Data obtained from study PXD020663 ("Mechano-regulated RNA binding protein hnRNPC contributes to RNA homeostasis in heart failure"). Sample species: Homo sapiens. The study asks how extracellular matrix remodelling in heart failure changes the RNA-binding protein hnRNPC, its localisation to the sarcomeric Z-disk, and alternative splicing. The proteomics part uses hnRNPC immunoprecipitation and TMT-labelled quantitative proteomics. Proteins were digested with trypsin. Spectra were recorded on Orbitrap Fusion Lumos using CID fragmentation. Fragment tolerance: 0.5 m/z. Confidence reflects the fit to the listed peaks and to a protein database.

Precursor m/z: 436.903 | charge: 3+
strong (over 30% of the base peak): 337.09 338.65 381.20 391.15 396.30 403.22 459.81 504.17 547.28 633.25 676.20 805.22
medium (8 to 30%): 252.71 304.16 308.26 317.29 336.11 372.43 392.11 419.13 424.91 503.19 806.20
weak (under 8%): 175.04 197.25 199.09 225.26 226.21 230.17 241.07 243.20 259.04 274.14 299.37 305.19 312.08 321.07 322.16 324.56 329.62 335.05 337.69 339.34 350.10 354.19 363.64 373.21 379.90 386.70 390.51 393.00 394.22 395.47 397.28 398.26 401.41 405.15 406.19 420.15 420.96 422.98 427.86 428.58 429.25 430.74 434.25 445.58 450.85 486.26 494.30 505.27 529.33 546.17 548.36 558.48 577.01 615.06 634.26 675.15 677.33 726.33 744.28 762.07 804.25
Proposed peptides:
#1 (+304.21)-ELEEISER | 0.50
#2 (+304.21)-ELEELSER | 0.50
These differ only by I and L, which have the same mass.
Observed mass: 1307.687 Da
Ions assigned for the first candidate: 175.04 (y1), 252.71 (y4++), 304.16 (y2), 308.26 (y5-H2O++), 317.29 (y5++), 391.15 (y3), 392.11 (y3 M+1), 403.22 (b4++), 406.19 (a1), 459.81 (b5++), 503.19 (b6++), 504.17 (y4), 505.27 (y4 M+1), 547.28 (b2), 548.36 (b2 M+1), 633.25 (y5), 634.26 (y5 M+1), 676.20 (b3), 677.33 (b3 M+1), 805.22 (b4), 806.20 (b4 M+1)